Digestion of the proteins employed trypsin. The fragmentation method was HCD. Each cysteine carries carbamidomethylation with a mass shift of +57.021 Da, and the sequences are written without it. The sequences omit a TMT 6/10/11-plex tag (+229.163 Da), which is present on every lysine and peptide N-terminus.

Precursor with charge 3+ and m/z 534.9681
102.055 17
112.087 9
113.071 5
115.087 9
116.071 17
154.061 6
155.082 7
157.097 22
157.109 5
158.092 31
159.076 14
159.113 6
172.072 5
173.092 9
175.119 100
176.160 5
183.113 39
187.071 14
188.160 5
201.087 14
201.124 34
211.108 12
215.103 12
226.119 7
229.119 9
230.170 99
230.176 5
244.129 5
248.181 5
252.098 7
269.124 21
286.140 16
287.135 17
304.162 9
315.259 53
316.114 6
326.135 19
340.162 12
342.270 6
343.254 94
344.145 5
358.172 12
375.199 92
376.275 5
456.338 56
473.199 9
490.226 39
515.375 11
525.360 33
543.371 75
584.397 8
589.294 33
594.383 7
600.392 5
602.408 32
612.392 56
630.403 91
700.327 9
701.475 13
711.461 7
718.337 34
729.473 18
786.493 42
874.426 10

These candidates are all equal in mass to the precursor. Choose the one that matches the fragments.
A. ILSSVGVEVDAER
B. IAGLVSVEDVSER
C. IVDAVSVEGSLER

A fits best. The b and y ions that match come to 13 for A, 4 for B and 3 for C.

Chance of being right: 99%
Peak identities:
y1 +R: 175.119
y2 +E: 304.162
y3 +A: 375.199
y4 +D: 490.226
y5 +V: 589.294
y6 +E: 718.337
y8 +GV: 874.426
b1 +I: 343.254
b2 +L: 456.338
b3 +S: 543.371
b4 +S: 630.403
b5 +V: 729.473
b6 +G: 786.493
y1-18: 157.109
y1-17: 158.092
y2-17: 287.135
y3-17: 358.172
y4-17: 473.199
y6-18: 700.327
b3-18: 525.360
b4-18: 612.392
b5-18: 711.461
a1: 315.259
a3: 515.375
a4: 602.408
a5: 701.475
int(VG): 157.097
int(DA-28): 159.076
int(AE-28): 173.092
int(LS-18): 183.113
int(DA): 187.071
int(AE): 201.087
int(LS): 201.124
int(VE-18): 211.108
int(VD): 215.103
int(SVG-18): 226.119
int(VE): 229.119
int(SVG): 244.129
int(GVE): 286.140
int(DAE): 316.114
int(EVD-18): 326.135
int(EVD): 344.145
Imm-E: 102.055
Imm-R-17: 112.087
whole tag: 230.170